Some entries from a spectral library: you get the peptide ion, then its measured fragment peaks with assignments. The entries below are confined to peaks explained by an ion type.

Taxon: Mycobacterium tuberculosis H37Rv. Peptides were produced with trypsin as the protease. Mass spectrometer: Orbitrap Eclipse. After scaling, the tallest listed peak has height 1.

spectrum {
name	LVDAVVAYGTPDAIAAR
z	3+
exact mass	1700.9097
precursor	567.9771
# mz;RA;Ion
136.076;0.458;immonium Y
175.119;0.478;y1
185.165;0.522;a2
213.160;0.119;b2
286.142;0.286;internal VDA
357.202;0.399;y7^2
399.223;0.186;b4
498.299;0.123;b5
501.315;0.364;y5
616.343;0.254;y6
668.401;0.115;b7
713.395;1.000;y7
814.444;0.149;y8
853.445;0.180;y9-18
871.468;0.239;y9
1016.514;0.239;y10-18
1087.552;0.192;y11-18
}
Confidence: 0.99